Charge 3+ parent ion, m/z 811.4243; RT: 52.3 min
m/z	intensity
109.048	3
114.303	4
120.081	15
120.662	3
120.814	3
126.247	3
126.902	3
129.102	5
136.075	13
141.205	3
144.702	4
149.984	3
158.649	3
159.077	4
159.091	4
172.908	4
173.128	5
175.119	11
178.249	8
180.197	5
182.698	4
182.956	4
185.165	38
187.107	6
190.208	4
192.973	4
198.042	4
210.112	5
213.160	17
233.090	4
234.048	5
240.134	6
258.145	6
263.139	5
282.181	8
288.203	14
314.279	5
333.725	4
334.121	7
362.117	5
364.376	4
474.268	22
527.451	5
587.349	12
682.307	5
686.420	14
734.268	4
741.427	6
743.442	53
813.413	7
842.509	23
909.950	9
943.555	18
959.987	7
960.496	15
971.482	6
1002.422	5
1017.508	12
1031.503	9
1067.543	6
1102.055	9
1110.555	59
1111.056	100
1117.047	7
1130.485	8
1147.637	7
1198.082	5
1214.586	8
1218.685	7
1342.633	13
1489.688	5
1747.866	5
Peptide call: VISVDQDRWDAGFTVGVLGELR, 99%
Chemical formula: C108H170N30O34
Monoisotopic mass: 2431.2496 Da
Mass error: +0.6 ppm
Intensity explained: 69%
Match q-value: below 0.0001
Order taken from the database: V1-I2, S3-V4, Q6-D10, G19-E20
Peak assignments: y20^2 iso1 1111.056 | y20^2 1110.555 | y7 743.442 | a2 185.165 | y8 842.509 | y4 474.268 | y9 943.555 | b2 213.160 | imm(F) 120.081 | y17^2 iso1 960.496 | y6 686.420 | y2 288.203 | b12 1342.633 | y5 587.349 | y18^2 1017.508 | y1 175.119 | y20-NH3^2 1102.055 | b10 1214.586 | b3-H2O 282.181 | y12 1218.685 | y11 1147.637 | y17^2 959.987 | internal TVG-H2O 240.134 | internal SV 187.107 | b18-NH3^2 971.482 | internal TVG 258.145 | imm(W) 159.091

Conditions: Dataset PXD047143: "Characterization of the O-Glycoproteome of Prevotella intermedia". The sample was taken from Prevotella intermedia ATCC 25611 = DSM 20706. The sample: strain: ATCC 25611. Proteolysis: trypsin. The data come from Orbitrap Fusion Lumos.